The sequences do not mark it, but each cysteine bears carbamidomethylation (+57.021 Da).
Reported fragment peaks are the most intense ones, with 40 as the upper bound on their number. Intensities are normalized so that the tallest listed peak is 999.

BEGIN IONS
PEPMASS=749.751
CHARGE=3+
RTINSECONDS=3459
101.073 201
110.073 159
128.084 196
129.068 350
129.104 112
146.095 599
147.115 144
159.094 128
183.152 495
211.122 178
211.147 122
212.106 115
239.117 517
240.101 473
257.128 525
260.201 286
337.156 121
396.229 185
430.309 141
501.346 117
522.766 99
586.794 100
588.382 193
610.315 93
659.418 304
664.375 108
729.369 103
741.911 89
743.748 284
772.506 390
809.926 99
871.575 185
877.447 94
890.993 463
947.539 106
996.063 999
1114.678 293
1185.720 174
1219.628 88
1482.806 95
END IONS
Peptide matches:
* QQPIGQICHAGWVLASAGILK	99%
Chemical formula: C101H163N29O27S
Monoisotopic mass: 2246.1994 Da
Matched intensity: 85%
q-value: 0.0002
Protein match: Type 1 glutamine amidotransferase (MX635_05215, A0AAW8R8W0)
Precursor neutral mass: 2246.231 Da
Residues the ladder does not order: G5-I7, C8-H9, G11-W12, G18-I19
Marked peaks:
y1	147.115
y2	260.201
y4	430.309
y5	501.346
y6	588.382
y7	659.418
y8	772.506
y9	871.575
y11	1114.678
y12	1185.720
y14	1482.806
y14^2	741.911
y17^2	890.993
y18^2	947.539
y19^2	996.063
y19^3	664.375
b2	257.128
y1-H2O	129.104
b2-H2O	239.117
b2-NH3	240.101
b3-NH3	337.156
b9-H2O^2	522.766
b11-H2O^2	586.794
b13-H2O^2	729.369
a1	101.073
precursor-H2O^3	743.748
internal AG	129.068
internal PI-CO	183.152
internal PI	211.147
internal QPIG	396.229
imm. H	110.073
imm. W	159.094

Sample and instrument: Recorded for this sample: material: bacterial cells; medium: meat simulation medium; time: exponential growth phase. The peptides come from proteins digested with trypsin. Fragment spectra were generated by HCD and measured on Q Exactive HF-X.